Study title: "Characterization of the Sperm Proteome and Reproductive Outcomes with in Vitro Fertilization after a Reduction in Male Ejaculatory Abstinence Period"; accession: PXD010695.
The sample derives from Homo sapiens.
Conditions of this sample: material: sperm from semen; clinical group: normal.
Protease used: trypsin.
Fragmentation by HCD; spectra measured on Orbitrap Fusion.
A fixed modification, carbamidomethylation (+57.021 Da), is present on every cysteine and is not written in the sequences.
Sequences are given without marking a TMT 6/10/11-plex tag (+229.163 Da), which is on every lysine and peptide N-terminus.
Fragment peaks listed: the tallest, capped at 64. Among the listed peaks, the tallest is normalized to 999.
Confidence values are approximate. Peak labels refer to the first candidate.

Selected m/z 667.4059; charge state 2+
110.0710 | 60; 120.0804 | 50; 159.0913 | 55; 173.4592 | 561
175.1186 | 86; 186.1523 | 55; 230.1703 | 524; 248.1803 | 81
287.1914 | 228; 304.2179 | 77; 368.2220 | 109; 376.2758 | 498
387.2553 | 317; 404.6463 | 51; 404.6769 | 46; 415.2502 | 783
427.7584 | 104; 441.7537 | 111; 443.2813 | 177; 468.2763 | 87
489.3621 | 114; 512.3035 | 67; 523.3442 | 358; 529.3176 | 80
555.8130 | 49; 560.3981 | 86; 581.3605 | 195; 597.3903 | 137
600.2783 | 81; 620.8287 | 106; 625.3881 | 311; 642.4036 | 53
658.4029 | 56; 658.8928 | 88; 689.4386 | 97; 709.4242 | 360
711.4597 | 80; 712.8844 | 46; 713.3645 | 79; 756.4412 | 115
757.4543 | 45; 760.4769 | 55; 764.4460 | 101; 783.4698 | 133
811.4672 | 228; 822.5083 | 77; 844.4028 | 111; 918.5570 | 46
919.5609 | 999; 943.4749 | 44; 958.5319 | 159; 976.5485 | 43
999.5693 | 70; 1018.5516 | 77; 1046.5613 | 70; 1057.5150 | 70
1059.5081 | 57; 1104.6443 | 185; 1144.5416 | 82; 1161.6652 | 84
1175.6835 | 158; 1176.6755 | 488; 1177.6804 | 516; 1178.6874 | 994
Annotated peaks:
- y5, 919.5609
- b2, 415.2502
- tag ion, 230.1703
- y1, 376.2758
- y3, 709.4242
- y2, 523.3442
- a2, 387.2553
- b4, 625.3881
- b1, 287.1914
- b5, 811.4672
- b6, 958.5319
- a4, 597.3903
- a5, 783.4698
- prec-NH3++, 658.8928
- y4, 822.5083
- b3, 512.3035
- prec-H2O++, 658.4029
- Imm-W, 159.0913
- Imm-F, 120.0804
Ranking:
1. GQPLWFK [99%]
Modifications: only the fixed ones
Elemental formula: C60[13C]8H102N12[15N]2O13
Theoretical neutral mass: 1332.7960 Da
Precursor error: +0.9 ppm
Bond coverage: 6 of 6
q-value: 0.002
Measured neutral mass: 1332.797 Da
Specificity: one end was not made by the enzyme